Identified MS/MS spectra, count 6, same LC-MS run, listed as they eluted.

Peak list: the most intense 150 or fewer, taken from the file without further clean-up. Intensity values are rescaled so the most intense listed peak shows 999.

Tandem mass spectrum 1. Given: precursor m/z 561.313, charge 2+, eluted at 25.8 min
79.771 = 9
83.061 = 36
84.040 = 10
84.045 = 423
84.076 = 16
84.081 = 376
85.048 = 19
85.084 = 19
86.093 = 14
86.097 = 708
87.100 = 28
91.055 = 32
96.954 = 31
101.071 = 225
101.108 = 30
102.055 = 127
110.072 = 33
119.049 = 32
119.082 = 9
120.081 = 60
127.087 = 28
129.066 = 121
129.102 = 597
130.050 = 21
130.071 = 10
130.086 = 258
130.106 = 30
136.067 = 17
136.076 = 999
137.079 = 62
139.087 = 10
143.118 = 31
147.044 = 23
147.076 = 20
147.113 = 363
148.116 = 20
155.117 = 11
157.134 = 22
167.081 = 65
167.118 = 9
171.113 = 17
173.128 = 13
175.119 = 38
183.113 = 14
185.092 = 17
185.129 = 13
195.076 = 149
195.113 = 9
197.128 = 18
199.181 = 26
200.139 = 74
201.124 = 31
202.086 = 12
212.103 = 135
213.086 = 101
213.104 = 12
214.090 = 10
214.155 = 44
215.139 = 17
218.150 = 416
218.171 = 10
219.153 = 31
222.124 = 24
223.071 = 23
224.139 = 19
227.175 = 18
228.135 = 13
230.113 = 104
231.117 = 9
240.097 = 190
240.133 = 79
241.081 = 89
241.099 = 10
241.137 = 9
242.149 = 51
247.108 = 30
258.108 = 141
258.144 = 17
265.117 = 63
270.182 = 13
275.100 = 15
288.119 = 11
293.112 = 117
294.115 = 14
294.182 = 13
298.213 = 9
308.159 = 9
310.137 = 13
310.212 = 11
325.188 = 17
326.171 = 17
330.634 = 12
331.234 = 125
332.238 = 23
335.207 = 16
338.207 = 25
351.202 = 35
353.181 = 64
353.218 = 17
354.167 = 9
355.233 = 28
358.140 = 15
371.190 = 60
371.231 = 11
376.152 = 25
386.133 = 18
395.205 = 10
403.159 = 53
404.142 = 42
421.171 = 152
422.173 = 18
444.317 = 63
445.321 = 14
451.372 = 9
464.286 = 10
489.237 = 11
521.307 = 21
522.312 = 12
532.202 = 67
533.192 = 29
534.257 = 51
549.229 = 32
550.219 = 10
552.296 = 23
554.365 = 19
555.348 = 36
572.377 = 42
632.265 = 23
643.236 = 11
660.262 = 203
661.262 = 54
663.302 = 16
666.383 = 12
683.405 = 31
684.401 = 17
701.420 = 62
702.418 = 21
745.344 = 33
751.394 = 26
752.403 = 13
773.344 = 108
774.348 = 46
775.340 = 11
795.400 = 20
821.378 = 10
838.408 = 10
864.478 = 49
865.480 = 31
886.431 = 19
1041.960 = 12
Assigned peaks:
- 147.113: y1 +K
- 294.182: y2 +F
- 351.202: y3 +G
- 464.286: y4 +L
- 521.307: y5 +G
- 751.394: y7 +TE
- 864.478: y8 +L
- 258.144: b2 +EK
- 371.231: b3 +L
- 129.102: y1-H2O
- 130.086: y1-NH3
- 240.133: b2-H2O
- 353.218: b3-H2O
- 102.055: a1
- 228.135: int(GLG)
- 288.119: int(TEG)
- 84.045: imm(E-H2O)
- 84.081: imm(K-NH3)
- 86.097: imm(L/I)
- 101.108: imm(K)
- 120.081: imm(F)
- 85.048: imm(E-H2O) isotope
- 85.084: imm(K-NH3) isotope
- 87.100: imm(L/I) isotope
- 148.116: y1 isotope
- 241.137: b2-H2O isotope
- 522.312: y5 isotope
- 752.403: y7 isotope
- 865.480: y8 isotope
Suggested sequence: EKLTEGLGFK, very strong, 99%
Elemental formula: C51H84N12O16
Theoretical neutral mass: 1120.6128 Da
Explained intensity: 36%
Apparently also in the isolation window: QEYEQLIAK, 2+, precursor 561.29. Ions: y2 218.150, b2 258.108, y3 331.234, b3 421.171, y4 444.317, y5 572.377, y6 701.420

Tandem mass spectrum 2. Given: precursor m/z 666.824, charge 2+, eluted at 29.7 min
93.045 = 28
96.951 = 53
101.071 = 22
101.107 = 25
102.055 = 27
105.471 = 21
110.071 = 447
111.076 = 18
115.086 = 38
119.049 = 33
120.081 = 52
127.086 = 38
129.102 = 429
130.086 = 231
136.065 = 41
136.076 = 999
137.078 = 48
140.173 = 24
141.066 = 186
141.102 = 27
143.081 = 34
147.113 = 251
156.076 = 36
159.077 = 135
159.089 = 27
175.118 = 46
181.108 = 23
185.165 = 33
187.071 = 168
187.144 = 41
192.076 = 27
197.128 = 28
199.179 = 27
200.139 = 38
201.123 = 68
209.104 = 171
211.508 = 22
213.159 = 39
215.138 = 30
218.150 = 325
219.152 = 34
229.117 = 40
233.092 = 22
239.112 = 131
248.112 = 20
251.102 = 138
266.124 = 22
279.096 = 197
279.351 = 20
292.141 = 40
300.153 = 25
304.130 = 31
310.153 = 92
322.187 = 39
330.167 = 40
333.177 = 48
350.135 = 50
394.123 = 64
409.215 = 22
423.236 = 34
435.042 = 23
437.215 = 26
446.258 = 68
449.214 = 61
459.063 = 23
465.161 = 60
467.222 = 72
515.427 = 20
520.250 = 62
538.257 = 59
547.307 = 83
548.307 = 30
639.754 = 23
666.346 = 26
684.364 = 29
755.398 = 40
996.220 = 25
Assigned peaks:
- 147.113: y1 +K
- 218.150: y2 +A
- 333.177: y3 +D
- 446.258: y4 +L
- 547.307: y5 +T
- 684.364: y6 +H
- 755.398: y7 +A
- 187.071: b2 +AD
- 350.135: b3 +Y
- 465.161: b4 +D
- 129.102: y1-H2O
- 130.086: y1-NH3
- 200.139: y2-H2O
- 201.123: y2-NH3
- 159.077: a2
- 181.108: int(AH-CO)
- 187.144: int(TL-CO)
- 197.128: int(TL-H2O)
- 209.104: int(AH)
- 215.138: int(TL)
- 229.117: int(DI)
- 239.112: int(HT)
- 251.102: int(DY-CO)
- 279.096: int(DY)
- 292.141: int(AHT-H2O)
- 300.153: int(DIA)
- 310.153: int(AHT)
- 322.187: int(IAH)
- 330.167: int(TLD)
- 394.123: int(DYD)
- 423.236: int(IAHT)
- 437.215: int(DIAH)
- 467.222: int(HTLD)
- 101.107: imm(K)
- 110.071: imm(H)
- 136.076: imm(Y)
- 111.076: imm(H) isotope
- 137.078: imm(Y) isotope
- 219.152: y2 isotope
- 548.307: y5 isotope
Suggested sequence: ADYDIAHTLDAK, very strong, 99%
Elemental formula: C58H89N15O21
Theoretical neutral mass: 1331.6357 Da
Explained intensity: 78%

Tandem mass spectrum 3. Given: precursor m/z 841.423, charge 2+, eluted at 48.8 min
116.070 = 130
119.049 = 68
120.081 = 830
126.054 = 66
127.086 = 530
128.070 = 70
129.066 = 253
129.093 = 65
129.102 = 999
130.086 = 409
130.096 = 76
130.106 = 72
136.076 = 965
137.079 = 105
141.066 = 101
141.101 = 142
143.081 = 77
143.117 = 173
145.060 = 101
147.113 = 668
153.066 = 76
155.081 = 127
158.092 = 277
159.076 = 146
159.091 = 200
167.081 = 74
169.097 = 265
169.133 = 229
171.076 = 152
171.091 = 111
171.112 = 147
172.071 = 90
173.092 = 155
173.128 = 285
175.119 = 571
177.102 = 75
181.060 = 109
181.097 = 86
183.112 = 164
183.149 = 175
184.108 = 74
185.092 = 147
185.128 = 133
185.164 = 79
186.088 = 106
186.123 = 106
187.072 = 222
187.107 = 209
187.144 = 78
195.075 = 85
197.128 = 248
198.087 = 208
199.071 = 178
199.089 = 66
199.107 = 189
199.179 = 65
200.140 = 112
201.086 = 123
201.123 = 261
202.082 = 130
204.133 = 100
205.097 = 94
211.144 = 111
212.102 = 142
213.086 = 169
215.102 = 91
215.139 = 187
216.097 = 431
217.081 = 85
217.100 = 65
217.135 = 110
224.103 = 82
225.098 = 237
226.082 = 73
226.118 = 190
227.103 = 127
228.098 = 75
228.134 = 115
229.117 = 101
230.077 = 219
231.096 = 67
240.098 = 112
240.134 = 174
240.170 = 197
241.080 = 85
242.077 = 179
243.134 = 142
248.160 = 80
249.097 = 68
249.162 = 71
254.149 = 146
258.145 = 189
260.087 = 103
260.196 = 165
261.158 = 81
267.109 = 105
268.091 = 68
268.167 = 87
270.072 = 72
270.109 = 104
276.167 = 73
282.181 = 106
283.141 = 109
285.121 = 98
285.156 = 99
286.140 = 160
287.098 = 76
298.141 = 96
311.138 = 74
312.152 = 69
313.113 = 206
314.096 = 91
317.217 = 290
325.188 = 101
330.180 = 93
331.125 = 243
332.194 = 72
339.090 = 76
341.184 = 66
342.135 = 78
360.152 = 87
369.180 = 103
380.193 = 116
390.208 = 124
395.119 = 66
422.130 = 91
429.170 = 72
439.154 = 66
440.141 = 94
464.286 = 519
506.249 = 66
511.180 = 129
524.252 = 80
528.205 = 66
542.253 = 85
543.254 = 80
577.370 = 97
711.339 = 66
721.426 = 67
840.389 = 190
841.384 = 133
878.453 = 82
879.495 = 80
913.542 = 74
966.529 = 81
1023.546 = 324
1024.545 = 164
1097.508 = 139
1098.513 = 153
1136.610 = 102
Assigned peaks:
- 147.113: y1 +K
- 260.196: y2 +L
- 317.217: y3 +G
- 464.286: y4 +F
- 577.370: y5 +I
- 721.426: y7 +GS
- 879.495: y9 +GT
- 966.529: y10 +S
- 1023.546: y11 +G
- 216.097: b2 +TN
- 331.125: b3 +D
- 129.102: y1-H2O
- 130.086: y1-NH3
- 198.087: b2-H2O
- 199.071: b2-NH3
- 313.113: b3-H2O
- 314.096: b3-NH3
- 528.205: b6-H2O
- 202.082: int(GSG)
- 240.134: int(LGS-H2O)
- 242.077: int(DGS-H2O)
- 258.145: int(LGS)
- 260.087: int(DGS)
- 287.098: int(NDG)
- 120.081: imm(F)
- 130.106: y1-H2O isotope
- 199.089: b2-H2O isotope
- 217.100: b2 isotope
- 1024.545: y11 isotope
Suggested sequence: TNDGSALGSGTGSIFGLK, very strong, 99%
Elemental formula: C71H116N20O27
Theoretical neutral mass: 1680.8319 Da
Explained intensity: 31%

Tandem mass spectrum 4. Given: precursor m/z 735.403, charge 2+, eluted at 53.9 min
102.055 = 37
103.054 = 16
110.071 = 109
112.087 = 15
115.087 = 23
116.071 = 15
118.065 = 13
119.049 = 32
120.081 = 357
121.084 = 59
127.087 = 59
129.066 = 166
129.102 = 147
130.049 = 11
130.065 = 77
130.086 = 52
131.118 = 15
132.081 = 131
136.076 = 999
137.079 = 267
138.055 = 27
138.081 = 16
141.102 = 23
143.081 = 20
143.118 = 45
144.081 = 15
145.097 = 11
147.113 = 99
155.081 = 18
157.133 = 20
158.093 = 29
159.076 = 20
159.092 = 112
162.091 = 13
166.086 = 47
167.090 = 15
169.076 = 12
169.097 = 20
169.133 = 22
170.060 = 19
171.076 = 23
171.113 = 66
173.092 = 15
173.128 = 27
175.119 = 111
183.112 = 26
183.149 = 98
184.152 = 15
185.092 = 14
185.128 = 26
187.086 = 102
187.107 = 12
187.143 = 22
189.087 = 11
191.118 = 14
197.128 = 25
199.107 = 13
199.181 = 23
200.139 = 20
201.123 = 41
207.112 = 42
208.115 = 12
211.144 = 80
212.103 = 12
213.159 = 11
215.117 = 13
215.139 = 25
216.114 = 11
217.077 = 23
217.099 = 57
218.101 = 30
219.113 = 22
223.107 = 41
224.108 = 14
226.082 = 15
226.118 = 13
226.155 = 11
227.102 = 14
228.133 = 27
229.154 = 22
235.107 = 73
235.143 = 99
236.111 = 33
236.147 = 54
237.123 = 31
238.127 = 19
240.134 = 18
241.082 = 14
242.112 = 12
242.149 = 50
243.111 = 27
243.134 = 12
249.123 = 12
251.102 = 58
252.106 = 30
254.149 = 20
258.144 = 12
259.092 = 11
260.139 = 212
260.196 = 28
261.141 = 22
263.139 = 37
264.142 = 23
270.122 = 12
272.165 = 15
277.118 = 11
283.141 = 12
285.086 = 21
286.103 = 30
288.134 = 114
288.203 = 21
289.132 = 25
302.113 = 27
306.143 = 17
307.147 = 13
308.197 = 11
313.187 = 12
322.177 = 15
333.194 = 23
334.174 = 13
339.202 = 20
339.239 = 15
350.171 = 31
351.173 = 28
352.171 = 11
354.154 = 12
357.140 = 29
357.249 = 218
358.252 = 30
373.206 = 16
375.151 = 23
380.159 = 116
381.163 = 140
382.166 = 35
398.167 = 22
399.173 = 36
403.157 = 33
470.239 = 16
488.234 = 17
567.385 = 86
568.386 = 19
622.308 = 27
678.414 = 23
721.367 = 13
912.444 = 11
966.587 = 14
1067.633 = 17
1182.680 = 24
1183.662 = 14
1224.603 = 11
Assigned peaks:
- 147.113: y1 +K
- 260.196: y2 +L
- 357.249: y3 +P
- 567.385: y5 +PL
- 1182.680: y11
- 288.134: b2 +TW
- 403.157: b3 +D
- 129.102: y1-H2O
- 130.086: y1-NH3
- 339.239: y3-H2O
- 678.414: y6-NH3
- 270.122: b2-H2O
- 260.139: a2
- 159.092: imm(W)
- 261.141: a2 isotope
- 358.252: y3 isotope
- 568.386: y5 isotope
Suggested sequence: TWDTSALQPLPLK, very strong, 99%
Elemental formula: C68H108N16O20
Theoretical neutral mass: 1468.7926 Da
Explained intensity: 18%

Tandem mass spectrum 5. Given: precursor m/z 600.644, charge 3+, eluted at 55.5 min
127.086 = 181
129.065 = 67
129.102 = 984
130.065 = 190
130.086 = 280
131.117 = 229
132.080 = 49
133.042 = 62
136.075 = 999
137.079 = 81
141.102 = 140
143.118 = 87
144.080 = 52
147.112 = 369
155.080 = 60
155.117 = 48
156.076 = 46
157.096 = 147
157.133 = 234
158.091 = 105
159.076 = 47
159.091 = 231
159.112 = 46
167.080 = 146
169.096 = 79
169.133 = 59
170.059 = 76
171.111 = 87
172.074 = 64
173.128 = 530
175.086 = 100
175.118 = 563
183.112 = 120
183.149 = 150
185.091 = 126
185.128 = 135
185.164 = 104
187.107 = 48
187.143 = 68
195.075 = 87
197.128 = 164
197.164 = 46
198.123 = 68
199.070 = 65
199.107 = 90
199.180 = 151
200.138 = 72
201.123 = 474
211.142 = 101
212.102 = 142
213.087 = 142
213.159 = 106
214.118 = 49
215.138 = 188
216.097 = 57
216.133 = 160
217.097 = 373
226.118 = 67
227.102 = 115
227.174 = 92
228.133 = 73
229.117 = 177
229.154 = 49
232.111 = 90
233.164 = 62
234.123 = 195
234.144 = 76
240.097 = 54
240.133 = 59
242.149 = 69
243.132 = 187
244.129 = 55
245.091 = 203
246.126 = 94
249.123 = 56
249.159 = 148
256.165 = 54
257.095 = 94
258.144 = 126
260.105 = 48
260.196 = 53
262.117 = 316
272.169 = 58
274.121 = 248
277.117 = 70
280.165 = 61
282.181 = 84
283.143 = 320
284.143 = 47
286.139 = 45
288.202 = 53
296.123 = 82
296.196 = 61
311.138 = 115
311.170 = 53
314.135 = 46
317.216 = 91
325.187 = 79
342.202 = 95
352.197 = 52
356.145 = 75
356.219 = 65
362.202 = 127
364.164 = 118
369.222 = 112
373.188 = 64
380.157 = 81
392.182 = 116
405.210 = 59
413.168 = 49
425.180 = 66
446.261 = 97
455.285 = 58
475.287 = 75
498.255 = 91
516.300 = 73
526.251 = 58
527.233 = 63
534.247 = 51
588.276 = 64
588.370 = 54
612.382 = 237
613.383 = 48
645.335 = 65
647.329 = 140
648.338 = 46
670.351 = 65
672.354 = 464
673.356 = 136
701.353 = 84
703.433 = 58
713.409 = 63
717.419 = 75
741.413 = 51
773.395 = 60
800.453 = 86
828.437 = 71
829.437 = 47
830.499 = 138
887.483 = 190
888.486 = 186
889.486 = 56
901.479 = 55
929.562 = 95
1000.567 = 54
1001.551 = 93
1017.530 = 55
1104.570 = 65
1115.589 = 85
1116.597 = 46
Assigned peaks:
- 147.112: y1 +K
- 260.196: y2 +L
- 317.216: y3 +G
- 159.112: y3(2+)
- 446.261: y4 +E
- 672.354: y6 +PE
- 800.453: y7 +K
- 887.483: y8 +S
- 1000.567: y9 +I
- 1115.589: y10 +D
- 262.117: b2 +FN
- 129.102: y1-H2O
- 130.086: y1-NH3
- 245.091: b2-NH3
- 234.123: a2
- 342.202: int(LDI)
- 356.145: int(PEE)
- 392.182: int(YLD)
- 413.168: int(PEEG)
- 425.180: int(NFY)
- 526.251: int(PEEGL)
- 136.075: imm(Y)
- 137.079: imm(Y) isotope
- 673.356: y6 isotope
- 888.486: y8 isotope
- 889.486: y8 2nd isotope
- 1116.597: y10 isotope
Suggested sequence: FNFYLDISKPEEGLK, very strong, 99%
Elemental formula: C85H126N18O25
Theoretical neutral mass: 1798.9142 Da
Explained intensity: 30%

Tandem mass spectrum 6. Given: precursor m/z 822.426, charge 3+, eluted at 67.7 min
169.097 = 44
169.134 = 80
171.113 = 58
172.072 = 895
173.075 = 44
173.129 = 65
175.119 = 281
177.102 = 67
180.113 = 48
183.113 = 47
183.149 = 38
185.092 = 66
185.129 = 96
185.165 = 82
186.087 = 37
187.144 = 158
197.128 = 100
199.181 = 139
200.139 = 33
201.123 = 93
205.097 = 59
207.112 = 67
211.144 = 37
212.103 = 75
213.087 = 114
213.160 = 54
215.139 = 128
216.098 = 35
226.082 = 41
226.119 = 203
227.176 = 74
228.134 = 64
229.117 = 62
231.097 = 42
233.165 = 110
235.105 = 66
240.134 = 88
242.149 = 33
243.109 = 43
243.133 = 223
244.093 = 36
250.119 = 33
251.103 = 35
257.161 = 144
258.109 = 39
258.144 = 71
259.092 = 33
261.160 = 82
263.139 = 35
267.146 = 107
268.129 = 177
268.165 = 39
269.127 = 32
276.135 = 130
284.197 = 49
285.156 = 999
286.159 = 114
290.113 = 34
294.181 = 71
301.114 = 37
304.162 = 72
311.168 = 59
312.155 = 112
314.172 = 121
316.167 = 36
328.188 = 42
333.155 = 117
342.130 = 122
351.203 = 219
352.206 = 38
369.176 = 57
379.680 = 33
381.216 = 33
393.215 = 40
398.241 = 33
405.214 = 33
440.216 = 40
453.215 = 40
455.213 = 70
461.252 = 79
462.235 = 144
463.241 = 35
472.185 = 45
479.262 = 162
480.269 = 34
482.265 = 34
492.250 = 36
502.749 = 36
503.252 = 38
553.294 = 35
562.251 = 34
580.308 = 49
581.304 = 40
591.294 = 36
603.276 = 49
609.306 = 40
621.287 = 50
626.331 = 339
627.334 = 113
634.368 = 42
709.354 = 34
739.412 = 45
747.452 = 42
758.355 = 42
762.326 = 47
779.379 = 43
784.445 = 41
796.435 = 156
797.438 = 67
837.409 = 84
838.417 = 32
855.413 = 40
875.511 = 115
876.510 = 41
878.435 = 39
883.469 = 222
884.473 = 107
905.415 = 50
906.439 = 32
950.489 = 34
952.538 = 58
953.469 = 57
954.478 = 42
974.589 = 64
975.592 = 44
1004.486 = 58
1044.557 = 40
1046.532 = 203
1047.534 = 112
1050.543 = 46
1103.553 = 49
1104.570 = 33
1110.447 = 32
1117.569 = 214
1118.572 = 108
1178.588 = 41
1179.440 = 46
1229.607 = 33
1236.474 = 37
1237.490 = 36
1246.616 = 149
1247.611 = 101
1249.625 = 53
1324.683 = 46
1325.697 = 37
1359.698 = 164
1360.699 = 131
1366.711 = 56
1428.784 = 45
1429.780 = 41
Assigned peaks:
- 175.119: y1 +R
- 304.162: y2 +E
- 580.308: y4 +YL
- 709.354: y5 +E
- 837.409: y6 +Q
- 1178.588: y9 +QNV
- 1249.625: y10 +A
- 758.355: b6
- 379.680: b6(2+)
- 905.415: b7 +F
- 453.215: b7(2+)
- 1004.486: b8 +V
- 502.749: b8(2+)
- 1103.553: b9 +V
- 503.252: b8(2+) isotope
- 838.417: y6 isotope
Suggested sequence: LRDEPM[+15.9949]FVVLAQNVQEYLER, strong, 90%
Elemental formula: C109H173N29O34S
Theoretical neutral mass: 2464.2420 Da
Explained intensity: 8%

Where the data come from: Proteolysis was carried out with trypsin. Tandem mass spectra were obtained by HCD.